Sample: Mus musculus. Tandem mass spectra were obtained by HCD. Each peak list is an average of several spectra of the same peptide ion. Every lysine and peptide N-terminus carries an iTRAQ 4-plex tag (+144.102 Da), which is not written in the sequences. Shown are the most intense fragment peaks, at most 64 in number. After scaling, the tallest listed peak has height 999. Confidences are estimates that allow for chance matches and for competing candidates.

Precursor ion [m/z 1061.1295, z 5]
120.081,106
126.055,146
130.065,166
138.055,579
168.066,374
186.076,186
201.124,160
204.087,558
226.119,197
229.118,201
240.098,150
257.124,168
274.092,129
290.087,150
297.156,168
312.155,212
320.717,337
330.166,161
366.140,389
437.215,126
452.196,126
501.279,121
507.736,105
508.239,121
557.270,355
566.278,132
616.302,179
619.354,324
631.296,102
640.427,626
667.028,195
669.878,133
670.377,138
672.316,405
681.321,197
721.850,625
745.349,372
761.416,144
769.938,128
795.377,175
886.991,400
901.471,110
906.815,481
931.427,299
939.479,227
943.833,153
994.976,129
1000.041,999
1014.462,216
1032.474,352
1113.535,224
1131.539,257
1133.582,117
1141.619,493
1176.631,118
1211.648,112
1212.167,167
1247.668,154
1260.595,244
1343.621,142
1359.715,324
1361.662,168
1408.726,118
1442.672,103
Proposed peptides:
1. EQVDEWTVETVEVVNSLQQQPQAAS(ph)PSVPEPHSLTPVAQSDPLVRR (85%)
Theoretical neutral mass: 5300.6113 Da; Cleavages seen: 15 of 45; Protein: Caprin-1 (Caprin1, Q60865); Species: Mus musculus
Annotated peaks: 640.427 -> y5, 320.717 -> y5++, 619.354 -> y11++, 669.878 -> y12++, 769.938 -> y14++, 886.991 -> y16++, 1000.041 -> y18++, 667.028 -> y18+++, 1141.619 -> y21++, 761.416 -> y21+++, 1408.726 -> y26++, 939.479 -> y26+++, 501.279 -> b3, 616.302 -> b4, 745.349 -> b5, 931.427 -> b6, 1032.474 -> b7, 1131.539 -> b8, 1260.595 -> b9, 1211.648 -> y23-H3PO4++, 1359.715 -> y26-H3PO4++, 1014.462 -> b7-H2O, 1113.535 -> b8-H2O, 1343.621 -> b10-H2O, 201.124 -> int TV, 226.119 -> int QP, 229.118 -> int VE, 257.124 -> int QQ, 297.156 -> int PQA, 312.155 -> int TVE-H2O, 330.166 -> int TVE, 670.377 -> y12++ M+1, 1212.167 -> y23-H3PO4++ M+1